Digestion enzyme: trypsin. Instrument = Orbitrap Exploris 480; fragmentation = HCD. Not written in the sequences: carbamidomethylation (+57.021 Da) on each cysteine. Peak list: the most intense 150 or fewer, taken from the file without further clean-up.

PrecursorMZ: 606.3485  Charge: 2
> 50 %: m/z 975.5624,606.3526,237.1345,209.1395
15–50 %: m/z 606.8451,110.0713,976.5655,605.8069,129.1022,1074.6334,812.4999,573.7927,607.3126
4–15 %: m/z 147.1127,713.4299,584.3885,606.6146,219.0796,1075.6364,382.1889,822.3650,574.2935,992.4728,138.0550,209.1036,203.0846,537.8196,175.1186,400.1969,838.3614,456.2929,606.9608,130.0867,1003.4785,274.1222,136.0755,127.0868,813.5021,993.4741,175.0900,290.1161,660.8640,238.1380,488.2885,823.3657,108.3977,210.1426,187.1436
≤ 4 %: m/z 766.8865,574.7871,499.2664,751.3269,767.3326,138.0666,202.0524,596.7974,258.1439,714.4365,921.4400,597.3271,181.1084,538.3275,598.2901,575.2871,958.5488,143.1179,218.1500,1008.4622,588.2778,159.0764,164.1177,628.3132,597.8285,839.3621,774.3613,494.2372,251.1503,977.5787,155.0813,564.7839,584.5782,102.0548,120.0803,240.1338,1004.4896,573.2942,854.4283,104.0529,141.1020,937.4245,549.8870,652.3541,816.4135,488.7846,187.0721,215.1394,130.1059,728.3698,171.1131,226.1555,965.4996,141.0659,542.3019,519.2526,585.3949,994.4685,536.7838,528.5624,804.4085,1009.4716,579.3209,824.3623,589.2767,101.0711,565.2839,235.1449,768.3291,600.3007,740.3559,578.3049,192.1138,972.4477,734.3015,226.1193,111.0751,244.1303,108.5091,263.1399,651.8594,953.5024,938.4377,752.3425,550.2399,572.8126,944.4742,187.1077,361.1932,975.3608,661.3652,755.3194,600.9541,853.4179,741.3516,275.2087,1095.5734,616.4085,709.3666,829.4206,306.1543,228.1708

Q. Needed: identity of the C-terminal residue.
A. R, that is, arginine.

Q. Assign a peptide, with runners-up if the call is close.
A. HVYVEKPLAR
Certainty: firm

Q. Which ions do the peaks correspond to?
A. {"102.0548": "imm(E)", "110.0713": "imm(H)", "111.0751": "imm(H) M+1", "136.0755": "imm(Y)", "175.1186": "y1", "209.1395": "a2", "210.1426": "a2 M+1", "226.1555": "internal KP", "235.1449": "internal VY-CO", "237.1345": "b2", "238.1380": "b2 M+1", "240.1338": "internal EK-H2O", "258.1439": "internal EK", "263.1399": "internal VY", "382.1889": "b3-H2O", "400.1969": "b3", "456.2929": "y4", "488.2885": "y8++", "499.2664": "b4", "537.8196": "y9++", "584.3885": "y5", "585.3949": "y5 M+1", "606.3526": "precursor++", "628.3132": "b5", "713.4299": "y6", "714.4365": "y6 M+1", "812.4999": "y7", "813.5021": "y7 M+1", "975.5624": "y8", "976.5655": "y8 M+1", "1074.6334": "y9", "1075.6364": "y9 M+1"}
Likely also present: AMAVASEQEM(+15.99)K, charge 2, m/z 605.77; its peaks: y1 147.1127, b2 203.0846, b3 274.1222, y7 838.3614, y8 937.4245, y9 1008.4622